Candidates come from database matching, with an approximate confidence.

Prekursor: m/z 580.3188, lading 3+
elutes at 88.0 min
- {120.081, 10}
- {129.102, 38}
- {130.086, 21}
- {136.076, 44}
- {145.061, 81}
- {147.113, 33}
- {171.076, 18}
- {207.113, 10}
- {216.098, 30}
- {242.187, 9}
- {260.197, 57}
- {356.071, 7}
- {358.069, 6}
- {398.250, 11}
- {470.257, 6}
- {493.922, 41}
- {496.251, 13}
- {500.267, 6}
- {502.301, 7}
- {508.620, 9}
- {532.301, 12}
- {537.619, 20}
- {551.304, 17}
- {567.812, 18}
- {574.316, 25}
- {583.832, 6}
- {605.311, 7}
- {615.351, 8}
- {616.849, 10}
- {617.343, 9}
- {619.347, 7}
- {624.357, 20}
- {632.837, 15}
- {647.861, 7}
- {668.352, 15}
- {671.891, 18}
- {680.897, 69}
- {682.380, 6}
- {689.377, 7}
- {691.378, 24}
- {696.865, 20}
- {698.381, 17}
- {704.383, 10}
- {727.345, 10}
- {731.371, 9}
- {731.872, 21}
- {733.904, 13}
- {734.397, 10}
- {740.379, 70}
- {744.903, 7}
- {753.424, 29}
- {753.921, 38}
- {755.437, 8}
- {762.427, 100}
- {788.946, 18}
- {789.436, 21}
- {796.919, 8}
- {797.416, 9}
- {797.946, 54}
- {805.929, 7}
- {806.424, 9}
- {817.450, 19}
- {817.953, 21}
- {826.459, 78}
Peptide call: SGAYLIPLLERLDLK and a calcium ion in place of two protons (+37.947 Da), position not fixed by the fragments [high]
Protein's organism: Mus musculus | Neutral mass: 1737.935 Da
Peak labels: 147.11 -> y1; 260.20 -> y2; 567.81 -> y9^2; 624.36 -> y10^2; 680.90 -> y11^2; 762.43 -> y12^2; 508.62 -> y12^3; 797.95 -> y13^2; 532.30 -> y13^3; 826.46 -> y14^2; 551.30 -> y14^3; 145.06 -> b2; 216.10 -> b3; 740.38 -> b13^2; 796.92 -> b14^2; 129.10 -> y1-H2O; 130.09 -> y1-NH3; 242.19 -> y2-H2O; 615.35 -> y10-H2O^2; 671.89 -> y11-H2O^2; 753.42 -> y12-H2O^2; 753.92 -> y12-NH3^2; 788.95 -> y13-H2O^2; 789.44 -> y13-NH3^2; 817.45 -> y14-H2O^2; 731.37 -> b13-H2O^2; 731.87 -> b13-NH3^2; 574.32 -> precursor-H2O^3; 136.08 -> imm. Y; 797.42 -> b14^2+i; 817.95 -> y14-H2O^2+i

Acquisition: Sampled organism(s): Mus musculus. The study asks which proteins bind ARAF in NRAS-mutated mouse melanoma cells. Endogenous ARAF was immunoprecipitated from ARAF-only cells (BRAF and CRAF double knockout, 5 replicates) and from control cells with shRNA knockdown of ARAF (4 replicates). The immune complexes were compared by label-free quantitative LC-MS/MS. Peptides were produced with trypsin as the protease. Run on Q Exactive HF-X, fragmented with HCD.